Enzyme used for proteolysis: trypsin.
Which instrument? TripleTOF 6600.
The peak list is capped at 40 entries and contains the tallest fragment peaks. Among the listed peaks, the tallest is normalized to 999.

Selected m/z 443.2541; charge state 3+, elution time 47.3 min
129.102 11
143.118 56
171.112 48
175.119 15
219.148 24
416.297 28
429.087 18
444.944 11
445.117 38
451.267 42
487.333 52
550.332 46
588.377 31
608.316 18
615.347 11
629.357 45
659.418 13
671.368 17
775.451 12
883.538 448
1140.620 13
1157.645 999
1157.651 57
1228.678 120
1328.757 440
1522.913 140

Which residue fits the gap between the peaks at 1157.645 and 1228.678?
Peak-to-peak difference 71.033; matches alanine (A), residue mass 71.037.

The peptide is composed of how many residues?
11 residues.

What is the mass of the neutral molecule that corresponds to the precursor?
1326.740 Da. Working: subtract the proton mass 1.00728 from the m/z, then multiply by 3.

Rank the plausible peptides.
VAPREPQVLYR (0.99)

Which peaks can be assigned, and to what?
y1 175.119, y3 451.267, y4 550.332, y6 775.451, y9 1157.645, y10 1228.678, b2 171.112, y9-NH3 1140.620, a2 143.118, internal-PREPQ 608.316

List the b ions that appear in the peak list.
b2.